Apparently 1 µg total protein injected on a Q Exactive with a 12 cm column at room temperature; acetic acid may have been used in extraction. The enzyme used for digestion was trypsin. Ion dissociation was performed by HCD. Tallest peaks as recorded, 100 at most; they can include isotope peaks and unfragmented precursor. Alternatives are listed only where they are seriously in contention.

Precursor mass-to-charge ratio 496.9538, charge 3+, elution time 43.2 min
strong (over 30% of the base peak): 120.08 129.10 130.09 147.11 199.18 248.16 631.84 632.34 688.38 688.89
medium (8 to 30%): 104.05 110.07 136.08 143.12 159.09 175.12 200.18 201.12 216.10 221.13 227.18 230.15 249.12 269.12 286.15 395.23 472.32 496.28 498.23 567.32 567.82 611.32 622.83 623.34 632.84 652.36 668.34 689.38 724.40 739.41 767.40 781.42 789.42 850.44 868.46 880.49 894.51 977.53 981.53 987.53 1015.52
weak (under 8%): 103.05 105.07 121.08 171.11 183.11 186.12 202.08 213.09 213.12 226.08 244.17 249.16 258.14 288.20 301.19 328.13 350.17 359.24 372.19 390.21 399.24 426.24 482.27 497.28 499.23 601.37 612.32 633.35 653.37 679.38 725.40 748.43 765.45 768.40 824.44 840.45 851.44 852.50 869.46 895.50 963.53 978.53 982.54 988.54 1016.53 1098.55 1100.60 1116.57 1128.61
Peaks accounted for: 147.11 -> y1 +K; 248.16 -> y2 +T; 395.23 -> y3 +F; 652.36 -> y6 +GVT; 765.45 -> y7 +L; 977.53 -> y9 +PD; 567.32 -> y10 2+ +R; 631.84 -> y11 2+ +E; 688.38 -> y12 2+ +I; 227.18 -> b2 +LI; 724.40 -> b6; 894.51 -> b8 +LG; 129.10 -> y1-H2O; 130.09 -> y1-NH3; 230.15 -> y2-H2O; 748.43 -> y7-NH3; 622.83 -> y11-H2O 2+; 679.38 -> y12-H2O 2+; 199.18 -> a2; 143.12 -> internal LG-CO; 171.11 -> internal LG; 183.11 -> internal VT-H2O; 201.12 -> internal VT; 213.09 -> internal PD; 221.13 -> internal TF-CO; 249.12 -> internal TF; 258.14 -> internal GVT; 286.15 -> internal ER; 350.17 -> internal TFT; 399.24 -> internal IER; 498.23 -> internal ERPD; 120.08 -> immonium F; 121.08 -> immonium F M+1; 200.18 -> a2 M+1; 249.16 -> y2 M+1; 499.23 -> internal ERPD M+1; 567.82 -> y10 2+ M+1; 623.34 -> y11-H2O 2+ M+1; 632.34 -> y11 2+ M+1; 632.84 -> y11 2+ M+2; 633.35 -> y11 2+ M+3; 653.37 -> y6 M+1; 688.89 -> y12 2+ M+1; 689.38 -> y12 2+ M+2; 725.40 -> b6 M+1; 895.50 -> b8 M+1; 978.53 -> y9 M+1
Likeliest peptide: LIERPDLGVTFTK
Estimated probability: 0.99
Competing matches: -
Molecular formula: C68H113N17O20
Monoisotopic mass: 1487.8348 Da
Explained intensity: 69%
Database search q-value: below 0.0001
Measured neutral mass: 1487.840 Da